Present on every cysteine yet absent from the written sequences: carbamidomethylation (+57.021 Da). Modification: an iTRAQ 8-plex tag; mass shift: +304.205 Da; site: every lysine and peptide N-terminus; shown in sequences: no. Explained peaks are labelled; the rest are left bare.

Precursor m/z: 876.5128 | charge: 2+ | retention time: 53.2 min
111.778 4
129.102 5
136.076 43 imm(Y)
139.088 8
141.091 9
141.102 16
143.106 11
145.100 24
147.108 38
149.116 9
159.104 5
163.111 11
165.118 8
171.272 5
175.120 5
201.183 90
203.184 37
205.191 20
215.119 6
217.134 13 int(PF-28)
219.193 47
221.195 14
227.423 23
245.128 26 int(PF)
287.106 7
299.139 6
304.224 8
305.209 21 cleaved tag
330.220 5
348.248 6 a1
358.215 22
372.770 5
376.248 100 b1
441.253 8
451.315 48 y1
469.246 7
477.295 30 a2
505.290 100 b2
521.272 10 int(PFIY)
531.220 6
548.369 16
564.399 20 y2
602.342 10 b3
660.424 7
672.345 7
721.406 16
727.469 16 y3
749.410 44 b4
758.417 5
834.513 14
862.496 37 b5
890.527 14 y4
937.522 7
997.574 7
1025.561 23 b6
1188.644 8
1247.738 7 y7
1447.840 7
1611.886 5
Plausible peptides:
#1 AEPFIYYLK [0.99]
Modified residues: only the fixed ones; Chemical formula: C72[13C]14H130N16[15N]2O20; Error: -0.5 ppm; Explained intensity: 50%; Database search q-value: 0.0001; Neutral mass: 1751.011 Da

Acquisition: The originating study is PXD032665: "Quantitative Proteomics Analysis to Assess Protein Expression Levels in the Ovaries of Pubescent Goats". Derived from Capra hircus. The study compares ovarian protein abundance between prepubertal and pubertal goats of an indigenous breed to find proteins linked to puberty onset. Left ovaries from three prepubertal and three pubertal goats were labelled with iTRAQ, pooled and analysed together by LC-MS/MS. Ovarian proteins extracted, trypsin digested, iTRAQ labelled and pooled; Easy-nLC 1200 C18 nano-LC (60 min gradient) coupled to Orbitrap Exploris 480, nano-ESI positive, data-dependent acquisition with HCD. Sample details: strain: Anhui white goat; material: ovary; itraq mix: prepubertal and pubertal ovaries. Peptides were produced with trypsin as the protease.